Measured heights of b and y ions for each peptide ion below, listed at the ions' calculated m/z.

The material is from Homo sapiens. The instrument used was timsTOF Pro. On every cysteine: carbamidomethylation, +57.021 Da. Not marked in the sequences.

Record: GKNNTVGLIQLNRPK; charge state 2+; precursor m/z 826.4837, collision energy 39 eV
244.17 47 y(2)
300.17 54 b(3)
400.27 66 y(3)
414.21 96 b(4)
514.31 15 y(4)
515.26 95 b(5)
614.33 62 b(6)
627.39 59 y(5)
671.35 54 b(7)
755.45 100 y(6)
784.43 37 b(8)
868.54 76 y(7)
981.62 63 y(8)
1025.57 14 b(10)
1038.64 70 y(9)
1137.71 46 y(10)
1138.66 63 b(11)
1238.76 34 y(11)

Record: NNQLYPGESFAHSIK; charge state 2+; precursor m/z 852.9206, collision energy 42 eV
229.09 88 b(2)
260.20 38 y(2)
347.23 48 y(3)
357.15 100 b(3)
470.24 87 b(4)
484.29 29 y(4)
555.32 26 y(5)
633.30 28 b(5)
702.39 20 y(6)
730.35 33 b(6)
787.37 32 b(7)
789.43 23 y(7)
918.47 20 y(8)
975.49 29 y(9)
1072.54 76 y(10)
1235.61 37 y(11)
1348.69 6 y(12)
1358.61 29 b(12)

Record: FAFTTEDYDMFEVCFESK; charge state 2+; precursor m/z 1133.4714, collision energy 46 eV
219.11 41 b(2)
234.14 59 y(2)
363.19 28 y(3)
366.18 40 b(3)
467.23 42 b(4)
510.26 78 y(4)
568.28 28 b(5)
670.29 100 y(5)
697.32 29 b(6)
769.35 95 y(6)
812.35 35 b(7)
898.40 44 y(7)
975.41 9 b(8)
1045.47 52 y(8)
1090.44 17 b(9)
1176.51 22 y(9)
1221.48 34 b(10)
1291.53 24 y(10)
1368.55 22 b(11)
1454.60 10 y(11)
1497.59 4 b(12)
1569.62 11 y(12)
1596.66 7 b(13)
1698.67 9 y(13)

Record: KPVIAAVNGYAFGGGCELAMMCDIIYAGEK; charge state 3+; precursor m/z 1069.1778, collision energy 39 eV
276.16 6 y(2)
333.18 66 y(3)
404.21 40 y(4)
438.31 30 b(4)
507.29 61 b(10)++
509.34 31 b(5)
542.81 36 b(11)++
567.28 62 y(5)
580.38 13 b(6)
600.28 15 y(10)++
616.35 41 b(12)++
644.86 19 b(13)++
665.80 40 y(11)++
673.37 52 b(14)++
679.45 29 b(7)
680.36 27 y(6)
701.31 77 y(12)++
701.88 14 b(15)++
781.89 37 b(16)++
793.45 28 y(7)
793.49 41 b(8)
822.38 7 y(14)++
846.41 34 b(17)++
850.51 14 b(9)
902.96 73 b(18)++
908.47 32 y(8)
938.47 35 b(19)++
959.41 30 y(17)++
987.93 29 y(18)++
1003.99 24 b(20)++
1013.58 41 b(10)
1061.46 40 y(19)++
1068.50 23 y(9)
1069.52 100 b(21)++
1084.61 22 b(11)
1149.53 44 b(22)++
1199.54 18 y(10)
1207.02 32 y(22)++
1207.04 17 b(23)++
1231.68 34 b(12)
1263.59 22 b(24)++
1264.04 7 y(23)++
1313.58 8 y(24)++
1320.13 37 b(25)++
1330.58 25 y(11)
1345.73 14 b(14)
1401.62 7 y(12)
1401.66 6 b(26)++
1437.18 15 b(27)++
1530.21 27 b(29)++

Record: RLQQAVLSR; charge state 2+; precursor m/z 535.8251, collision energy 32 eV
398.25 48 b(3)
474.30 100 y(4)
526.31 54 b(4)
545.34 30 y(5)
597.35 39 b(5)
673.40 68 y(6)
696.42 89 b(6)
801.46 72 y(7)
809.50 39 b(7)
896.53 14 b(8)
914.54 62 y(8)

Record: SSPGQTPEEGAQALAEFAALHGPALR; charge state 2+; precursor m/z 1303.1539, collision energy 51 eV
288.20 16 y(2)
456.29 35 y(4)
513.31 100 y(5)
558.25 56 b(6)
650.37 60 y(6)
763.46 56 y(7)
905.53 43 y(9)
1052.60 69 y(10)
1169.51 62 b(12)
1240.54 59 b(13)
1353.63 49 b(14)

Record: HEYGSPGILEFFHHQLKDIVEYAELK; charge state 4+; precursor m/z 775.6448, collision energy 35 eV
260.20 57 y(2)
267.11 80 b(2)
312.17 71 y(5)++
364.65 88 b(7)++
389.24 53 y(3)
421.20 48 b(8)++
430.17 47 b(3)
460.28 61 y(4)
477.74 12 b(9)++
482.77 47 y(8)++
487.19 84 b(4)
542.26 45 b(10)++
574.23 100 b(5)
604.33 53 y(10)++
615.79 38 b(11)++
623.34 54 y(5)
660.87 74 y(11)++
728.30 64 b(7)
752.38 27 y(6)
757.86 59 b(13)++
793.43 12 y(13)++
826.39 85 b(14)++
841.38 61 b(8)
851.45 31 y(7)
861.96 96 y(14)++
890.42 35 b(15)++
935.50 46 y(15)++
946.96 36 b(16)++
954.47 48 b(9)
964.53 24 y(8)
1009.03 34 y(16)++
1011.01 55 b(17)++
1073.55 47 y(17)++
1079.56 78 y(9)
1083.51 49 b(10)
1130.09 11 y(18)++
1186.64 43 y(19)++
1207.66 32 y(10)
1215.15 14 y(20)++
1230.58 64 b(11)
1320.65 27 b(22)++
1356.17 81 b(23)++

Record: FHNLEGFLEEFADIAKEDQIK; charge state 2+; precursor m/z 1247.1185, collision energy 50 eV
260.20 100 y(2)
285.13 71 b(2)
399.18 98 b(3)
512.26 71 b(4)
632.33 90 y(5)
641.30 97 b(5)
760.42 18 y(6)
831.46 18 y(7)
845.39 37 b(7)
958.48 39 b(8)
1130.61 42 y(10)
1216.56 61 b(10)
1406.72 90 y(12)

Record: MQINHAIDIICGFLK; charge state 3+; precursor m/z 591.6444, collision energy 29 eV
260.11 56 b(2)
260.20 58 y(2)
312.65 68 b(5)++
348.17 23 b(6)++
373.19 70 b(3)
407.27 46 y(3)
462.22 42 b(8)++
464.29 41 y(4)
487.23 97 b(4)
575.31 22 b(10)++
624.29 27 b(5)
624.32 100 y(5)
643.85 73 y(11)++
683.83 11 b(12)++
695.33 71 b(6)
700.87 62 y(12)++
737.40 84 y(6)
757.37 25 b(13)++
757.41 77 y(13)++
813.91 54 b(14)++
821.44 41 y(14)++
850.49 11 y(7)
923.44 56 b(8)
965.51 56 y(8)
1078.60 58 y(9)
1149.61 38 b(10)
1149.63 11 y(10)

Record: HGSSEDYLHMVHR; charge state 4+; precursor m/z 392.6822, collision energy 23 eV
195.09 95 b(2)
282.12 45 b(3)
312.18 27 y(2)
340.18 49 y(5)++
369.15 63 b(4)
411.25 41 y(3)
478.25 44 y(7)++
498.19 63 b(5)
535.76 100 y(8)++
542.29 77 y(4)
679.35 20 y(5)
792.43 19 y(6)

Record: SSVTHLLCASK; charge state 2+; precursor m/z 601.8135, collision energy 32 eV
234.14 16 y(2)
274.14 47 b(3)
305.18 78 y(3)
375.19 66 b(4)
465.21 72 y(4)
512.25 15 b(5)
578.30 21 y(5)
625.33 91 b(6)
691.38 91 y(6)
738.41 40 b(7)
828.44 100 y(7)
898.45 18 b(8)
929.49 16 y(8)
969.48 32 b(9)
1028.56 19 y(9)
1056.51 100 b(10)